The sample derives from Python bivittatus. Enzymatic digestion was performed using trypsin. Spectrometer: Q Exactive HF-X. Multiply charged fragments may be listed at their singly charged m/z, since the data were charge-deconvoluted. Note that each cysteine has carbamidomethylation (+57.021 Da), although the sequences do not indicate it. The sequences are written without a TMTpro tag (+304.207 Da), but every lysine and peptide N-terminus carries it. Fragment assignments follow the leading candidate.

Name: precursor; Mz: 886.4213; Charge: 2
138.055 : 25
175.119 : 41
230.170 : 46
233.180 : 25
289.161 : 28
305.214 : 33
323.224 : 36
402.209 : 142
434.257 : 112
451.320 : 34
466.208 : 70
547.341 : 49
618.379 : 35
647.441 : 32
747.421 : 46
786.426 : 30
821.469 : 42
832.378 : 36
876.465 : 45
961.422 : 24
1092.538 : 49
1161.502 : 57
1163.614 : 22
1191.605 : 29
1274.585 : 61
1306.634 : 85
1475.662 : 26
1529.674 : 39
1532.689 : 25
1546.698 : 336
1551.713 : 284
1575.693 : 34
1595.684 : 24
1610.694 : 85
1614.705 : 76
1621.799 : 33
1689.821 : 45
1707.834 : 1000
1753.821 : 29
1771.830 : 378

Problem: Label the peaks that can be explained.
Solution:
- y1, 175.12
- tag ion, 305.21
- y4-CH4SO, 402.21
- b1, 434.26
- y4, 466.21
- b2, 547.34
- b3, 618.38
- b4, 747.42
- y8-CH4SO, 832.38
- b5, 876.47
- y9-CH4SO, 961.42
- b7, 1092.54
- y11-CH4SO, 1161.50
- a8, 1163.61
- b8, 1191.61
- y12-CH4SO, 1274.59
- b9, 1306.63
- parent, 1771.83

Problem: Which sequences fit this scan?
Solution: {"EIAEESEVDSM(ox)GR": "very strong"}